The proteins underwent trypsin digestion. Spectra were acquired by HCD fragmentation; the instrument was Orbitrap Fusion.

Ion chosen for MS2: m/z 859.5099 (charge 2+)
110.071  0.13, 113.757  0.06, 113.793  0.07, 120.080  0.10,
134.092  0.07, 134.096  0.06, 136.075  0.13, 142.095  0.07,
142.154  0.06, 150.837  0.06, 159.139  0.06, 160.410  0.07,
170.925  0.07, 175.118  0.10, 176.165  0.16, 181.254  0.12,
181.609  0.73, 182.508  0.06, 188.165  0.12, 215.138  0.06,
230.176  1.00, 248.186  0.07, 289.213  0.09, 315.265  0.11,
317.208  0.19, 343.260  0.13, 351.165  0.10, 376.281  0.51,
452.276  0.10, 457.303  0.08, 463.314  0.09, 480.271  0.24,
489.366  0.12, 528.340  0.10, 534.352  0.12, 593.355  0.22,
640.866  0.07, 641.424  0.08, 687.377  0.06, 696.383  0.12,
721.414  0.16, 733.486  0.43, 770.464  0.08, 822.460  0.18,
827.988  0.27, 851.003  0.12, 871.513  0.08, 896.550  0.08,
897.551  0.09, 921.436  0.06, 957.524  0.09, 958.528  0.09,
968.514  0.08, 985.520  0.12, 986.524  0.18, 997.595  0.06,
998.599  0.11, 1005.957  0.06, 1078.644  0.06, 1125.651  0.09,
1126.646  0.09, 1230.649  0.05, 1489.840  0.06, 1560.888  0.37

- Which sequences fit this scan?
  [+229.1629]-SYLQTYPFIK[+229.1629]
Confidence: very high

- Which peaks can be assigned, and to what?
  120.080 F immonium | 136.075 Y immonium | 289.213 a1 | 317.208 b1 | 376.281 y1 | 452.276 a2 | 480.271 b2 | 489.366 y2 | 593.355 b3 | 721.414 b4 | 733.486 y4 | 822.460 b5 | 851.003 precursor-17^2+ | 896.550 y5 | 897.551 y5 13C | 968.514 b6-17 | 985.520 b6 | 997.595 y6 | 1125.651 y7 | 1126.646 y7 13C

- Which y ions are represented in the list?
  y1, y2, y4, y5, y6 and y7.

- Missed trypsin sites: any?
  Missed sites: 0.